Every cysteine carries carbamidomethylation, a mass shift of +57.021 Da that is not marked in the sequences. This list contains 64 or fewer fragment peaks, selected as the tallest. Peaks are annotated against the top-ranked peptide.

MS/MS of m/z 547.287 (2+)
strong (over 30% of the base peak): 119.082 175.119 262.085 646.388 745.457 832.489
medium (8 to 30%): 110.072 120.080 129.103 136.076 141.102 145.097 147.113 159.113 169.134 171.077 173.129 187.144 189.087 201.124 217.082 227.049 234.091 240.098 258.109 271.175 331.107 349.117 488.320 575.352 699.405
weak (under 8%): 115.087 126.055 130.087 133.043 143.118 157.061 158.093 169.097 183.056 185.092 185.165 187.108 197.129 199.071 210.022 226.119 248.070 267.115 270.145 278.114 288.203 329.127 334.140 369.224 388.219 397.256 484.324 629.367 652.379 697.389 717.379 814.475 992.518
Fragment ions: y_8 (832.489); y_6 (646.388); y_1 (175.119); b_2 (262.085); y_7 (745.457); y_5 (575.352); b_3-H2O (331.107); a_2 (234.091); b_3 (349.117); y_2-NH3 (271.175); internal-SV-CO (159.113); y_4 (488.320); internal-SI (201.124); internal-SI-CO (173.129); y_8-H2O (814.475); C(cam) immonium (133.043); internal-SV (187.108); y_1-NH3 (158.093); y_2 (288.203); internal-SV-H2O (169.097); internal-CS (248.070); y_6-NH3 (629.367); y_9 (992.518)
Sequence: TCSVASSILR
Certainty: 0.99
PTMs: only the fixed ones
Matched intensity: 51%
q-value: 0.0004
Residues whose order the peaks leave open: S7-I8

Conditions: Species in the dataset: Spodoptera frugiperda and Trichoplusia ni. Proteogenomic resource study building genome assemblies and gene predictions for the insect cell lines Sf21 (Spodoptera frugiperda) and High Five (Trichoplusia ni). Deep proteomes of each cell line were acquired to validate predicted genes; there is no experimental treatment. The sample: strain: Sf21; material: cells; extract: tryptic peptides, high pH reversed-phase prefractionated; method: MaxQuant Andromeda peak list, HCD FTMS. The proteins underwent trypsin digestion. Fragment m/z values are singly charged equivalents where a charge could be assigned, and as recorded otherwise.